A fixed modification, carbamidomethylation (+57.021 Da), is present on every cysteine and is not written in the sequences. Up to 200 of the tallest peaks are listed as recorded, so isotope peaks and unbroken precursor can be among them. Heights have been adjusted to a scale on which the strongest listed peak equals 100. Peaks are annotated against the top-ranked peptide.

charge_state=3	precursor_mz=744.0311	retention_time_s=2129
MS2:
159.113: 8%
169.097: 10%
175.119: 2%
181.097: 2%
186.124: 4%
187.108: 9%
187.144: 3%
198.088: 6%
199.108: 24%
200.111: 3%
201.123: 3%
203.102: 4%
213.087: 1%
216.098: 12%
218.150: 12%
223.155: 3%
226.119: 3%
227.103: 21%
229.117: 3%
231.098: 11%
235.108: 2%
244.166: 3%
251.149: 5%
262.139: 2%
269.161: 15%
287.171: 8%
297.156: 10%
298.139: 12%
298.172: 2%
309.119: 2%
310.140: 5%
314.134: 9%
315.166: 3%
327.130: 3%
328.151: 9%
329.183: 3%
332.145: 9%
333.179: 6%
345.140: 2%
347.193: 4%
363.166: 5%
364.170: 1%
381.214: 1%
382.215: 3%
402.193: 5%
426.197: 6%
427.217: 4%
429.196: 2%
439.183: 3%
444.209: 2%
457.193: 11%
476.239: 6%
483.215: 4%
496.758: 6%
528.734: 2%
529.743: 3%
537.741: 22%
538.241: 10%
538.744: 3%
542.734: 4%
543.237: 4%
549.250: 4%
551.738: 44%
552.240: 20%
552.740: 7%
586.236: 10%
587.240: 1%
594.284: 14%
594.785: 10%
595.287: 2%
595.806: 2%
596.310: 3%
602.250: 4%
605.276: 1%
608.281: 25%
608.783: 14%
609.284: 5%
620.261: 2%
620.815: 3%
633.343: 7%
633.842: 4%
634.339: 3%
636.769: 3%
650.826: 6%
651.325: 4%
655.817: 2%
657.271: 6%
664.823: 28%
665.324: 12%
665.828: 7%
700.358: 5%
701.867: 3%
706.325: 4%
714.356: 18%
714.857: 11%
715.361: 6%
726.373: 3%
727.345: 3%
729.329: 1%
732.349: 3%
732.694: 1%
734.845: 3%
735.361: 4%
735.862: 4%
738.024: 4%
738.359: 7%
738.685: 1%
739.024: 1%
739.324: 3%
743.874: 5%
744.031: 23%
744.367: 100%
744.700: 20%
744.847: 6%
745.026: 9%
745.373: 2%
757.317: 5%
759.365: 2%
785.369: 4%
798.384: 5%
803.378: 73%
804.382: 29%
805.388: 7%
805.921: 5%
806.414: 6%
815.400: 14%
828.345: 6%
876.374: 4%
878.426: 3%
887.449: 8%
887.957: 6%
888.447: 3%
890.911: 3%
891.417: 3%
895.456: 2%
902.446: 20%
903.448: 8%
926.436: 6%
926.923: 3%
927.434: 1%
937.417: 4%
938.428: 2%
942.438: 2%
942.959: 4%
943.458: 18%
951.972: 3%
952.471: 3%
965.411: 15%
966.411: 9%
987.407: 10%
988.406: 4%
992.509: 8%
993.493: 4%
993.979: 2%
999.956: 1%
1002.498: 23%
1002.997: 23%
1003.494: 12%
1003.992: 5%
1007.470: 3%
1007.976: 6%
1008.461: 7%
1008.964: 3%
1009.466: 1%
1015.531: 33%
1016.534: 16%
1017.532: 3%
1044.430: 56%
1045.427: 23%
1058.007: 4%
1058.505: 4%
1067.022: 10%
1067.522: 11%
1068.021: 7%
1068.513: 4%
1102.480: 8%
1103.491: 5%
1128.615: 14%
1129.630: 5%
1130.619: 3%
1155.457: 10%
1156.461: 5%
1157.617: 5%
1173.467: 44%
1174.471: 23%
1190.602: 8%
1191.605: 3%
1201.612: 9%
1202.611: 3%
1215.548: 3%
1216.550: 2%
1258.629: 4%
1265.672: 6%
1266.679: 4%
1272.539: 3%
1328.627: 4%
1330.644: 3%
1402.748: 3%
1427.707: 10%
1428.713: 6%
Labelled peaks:
ion	m/z
y7	803.38
b9^2	551.74
y9	1015.53
y7 isotope	804.38
b11^2	664.82
b10^2	608.28
a2	199.11
prec^3	744.03
y17^2	1002.50
y17^2 isotope	1003.00
b2	227.10
b9^2 isotope	552.24
y8	902.45
b12^2	714.36
y16-NH3^2	943.46
y9 isotope	1016.53
b8	965.41
y10	1128.62
b10^2 isotope	608.78
b11^2 isotope	665.32
y17^2 2nd isotope	1003.49
y2	218.15
b12^2 isotope	714.86
b4	457.19
y18^2 isotope	1067.52
int ET	231.10
b12	1427.71
int PTEEE	586.24
y18^2	1067.02
b3	328.15
b8 isotope	966.41
y8 isotope	903.45
y15^2	887.45
b9	1102.48
y11^2	633.34
b9^2 2nd isotope	552.74
y7 2nd isotope	805.39
y18^2 2nd isotope	1068.02
b11^2 2nd isotope	665.83
prec-NH3^3	738.36
y11	1265.67
b7	828.35
int PTEEEA	657.27
y15^2 isotope	887.96
b12^2 2nd isotope	715.36
b12 isotope	1428.71
y4	476.24
y7^2	402.19
b3-H2O	310.14
b6	757.32
y14^2	805.92
y17^2 3rd isotope	1003.99
b10^2 2nd isotope	609.28
b9 isotope	1103.49
int HI	251.15
int VPTE	427.22
b9-H2O^2	542.73
y3	347.19
int ET-CO	203.10
prec-H2O^3	738.02
y11^2 isotope	633.84
y18-H2O^2 isotope	1058.51
y17-H2O^2	993.49
b5-H2O	602.25
y6	706.33
b9-H2O^2 isotope	543.24
y11 isotope	1266.68
a8	937.42
y7-H2O	785.37
y16-H2O^2	942.96
b11	1328.63
y18-H2O^2	1058.01
y16^2	951.97
y9 2nd isotope	1017.53
int HI-CO	223.16
y11^2 2nd isotope	634.34
y16^2 isotope	952.47
y2-NH3	201.12
b10	1215.55
b4-H2O	439.18
y3-H2O	329.18
y12^2	701.87
a2 isotope	200.11
a4	429.20
y17-NH3^2	993.98
b10 isotope	1216.55
b5	620.26
b11-H2O^2	655.82
a8 isotope	938.43
int ET-H2O	213.09
int PTEEE isotope	587.24
y5	605.28
Call: PETEYHAHHILVPTEEEAK
P(correct): 99%
Modifications: none | Chemical formula: C99H148N26O33 | Calculated mass: 2229.0702 Da | Share of listed intensity explained: 53% | Cleavages seen: 17 of 18 | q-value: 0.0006 | Neutral mass: 2229.071 Da

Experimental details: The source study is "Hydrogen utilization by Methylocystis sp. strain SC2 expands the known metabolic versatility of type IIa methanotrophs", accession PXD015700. Organism: Methylocystis hydrogenophila. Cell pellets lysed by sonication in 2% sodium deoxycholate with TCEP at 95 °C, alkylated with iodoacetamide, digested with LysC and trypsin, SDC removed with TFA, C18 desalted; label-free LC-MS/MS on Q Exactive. The sample: strain: SC2; material: cells. Protein digestion was performed with trypsin. Instrument: Q Exactive.